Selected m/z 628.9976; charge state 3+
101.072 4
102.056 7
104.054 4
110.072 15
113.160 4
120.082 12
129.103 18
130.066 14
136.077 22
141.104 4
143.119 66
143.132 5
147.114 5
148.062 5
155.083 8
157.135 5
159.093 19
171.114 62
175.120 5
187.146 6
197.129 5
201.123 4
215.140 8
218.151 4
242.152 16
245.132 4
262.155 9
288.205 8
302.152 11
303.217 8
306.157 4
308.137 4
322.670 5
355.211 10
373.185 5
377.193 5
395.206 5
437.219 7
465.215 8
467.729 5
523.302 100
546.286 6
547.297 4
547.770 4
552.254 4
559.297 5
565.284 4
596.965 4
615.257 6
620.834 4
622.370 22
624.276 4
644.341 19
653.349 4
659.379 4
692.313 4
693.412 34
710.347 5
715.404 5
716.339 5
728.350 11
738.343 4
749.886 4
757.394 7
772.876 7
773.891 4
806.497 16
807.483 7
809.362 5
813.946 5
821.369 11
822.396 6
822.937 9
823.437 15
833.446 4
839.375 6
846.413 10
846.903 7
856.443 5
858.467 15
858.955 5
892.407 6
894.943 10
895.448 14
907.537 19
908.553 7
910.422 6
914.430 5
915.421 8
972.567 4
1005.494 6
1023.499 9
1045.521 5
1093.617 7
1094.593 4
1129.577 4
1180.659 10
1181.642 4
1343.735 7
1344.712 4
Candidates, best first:
1. RDPMDLWLTIPEDKR: fairly high
Theoretical neutral mass: 1883.9564 Da; Bond coverage: 8 of 14; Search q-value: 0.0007; Organism: Acididesulfobacillus acetoxydans
Peak annotations:
- y1, 175.12
- y2, 303.22
- y4, 547.30
- y5, 644.34
- y5^2, 322.67
- y7, 858.47
- b5, 615.26
- b5^2, 308.14
- b6, 728.35
- b7, 914.43
- y12-H2O^2, 749.89
- y14-NH3^2, 856.44
- b6-H2O, 710.35
- immonium E, 102.06
- immonium M, 104.05
- immonium W, 159.09
Likely co-fragmented peptide: AVAPGFYSWTLAVPAHAK, 3+, precursor 629.34. Ions: y1 147.11, b2 171.11, y2 218.15, b3 242.15, y3 355.21, y5 523.30, y6 622.37, y7 693.41, y8 806.50, y9 907.54, y10 1093.62, y11 1180.66

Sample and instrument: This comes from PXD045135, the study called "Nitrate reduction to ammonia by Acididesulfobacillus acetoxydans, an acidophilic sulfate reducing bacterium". The origin of the sample is Acididesulfobacillus acetoxydans. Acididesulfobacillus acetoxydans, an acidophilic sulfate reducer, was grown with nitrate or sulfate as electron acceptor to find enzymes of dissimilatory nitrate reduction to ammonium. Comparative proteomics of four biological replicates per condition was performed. The sample: strain: DSM 29876; material: cells; medium: anoxic basal medium with glycerol and yeast extract; time: mid-exponential phase; treatment: nitrate as electron acceptor (20 mM nitrate). Protease for the digest: trypsin. Measured on Orbitrap Exploris 480 (HCD).